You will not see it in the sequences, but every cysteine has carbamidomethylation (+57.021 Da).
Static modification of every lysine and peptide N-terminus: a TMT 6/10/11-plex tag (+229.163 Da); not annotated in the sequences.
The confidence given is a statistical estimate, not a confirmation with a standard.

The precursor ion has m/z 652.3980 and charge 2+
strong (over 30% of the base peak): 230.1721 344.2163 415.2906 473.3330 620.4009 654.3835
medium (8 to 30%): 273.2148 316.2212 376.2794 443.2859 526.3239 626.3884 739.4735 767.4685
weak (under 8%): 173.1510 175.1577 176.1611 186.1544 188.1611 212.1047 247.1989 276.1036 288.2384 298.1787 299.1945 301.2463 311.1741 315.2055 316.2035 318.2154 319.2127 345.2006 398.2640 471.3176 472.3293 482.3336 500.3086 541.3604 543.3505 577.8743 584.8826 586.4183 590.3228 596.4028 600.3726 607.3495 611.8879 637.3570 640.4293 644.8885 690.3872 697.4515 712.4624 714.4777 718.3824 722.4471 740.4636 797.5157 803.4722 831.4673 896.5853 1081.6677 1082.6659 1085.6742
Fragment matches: {"376.2794": "y1", "473.3330": "y2", "586.4183": "y3", "714.4777": "y4", "344.2163": "b1", "443.2859": "b2", "590.3228": "b3", "718.3824": "b4", "831.4673": "b5", "697.4515": "y4-NH3", "797.5157": "y5-CH4SO", "896.5853": "y6-CH4SO", "526.3239": "b3-CH4SO", "654.3835": "b4-CH4SO", "767.4685": "b5-CH4SO", "316.2212": "a1", "415.2906": "a2", "690.3872": "a4", "803.4722": "a5", "620.4009": "p-CH4SO++", "276.1036": "M[+15.9949]Q internal", "230.1721": "tag ion"}
Proposed sequence: NVM[+15.9949]QIPK
Certainty: 99%
Mods: oxidation on M3
Chemical formula: C52[13C]8H104N12[15N]2O15S
Monoisotopic mass: 1302.7735 Da
Share of listed intensity explained: 77%
Backbone bonds with an ion: 6 of 6
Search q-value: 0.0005
From protein: Large ribosomal subunit protein uL5 (rplE, B8G1X8)
Location: 24-30
Taxon: Desulfitobacterium hafniense
Precursor neutral mass: 1302.781 Da
Stretches of unproven order: none

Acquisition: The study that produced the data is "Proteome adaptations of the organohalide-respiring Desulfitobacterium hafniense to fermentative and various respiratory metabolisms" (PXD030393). The sample material stems from Desulfitobacterium hafniense DCB-2. Enzyme used for proteolysis: trypsin. Spectra were recorded on Orbitrap Fusion Lumos using HCD fragmentation.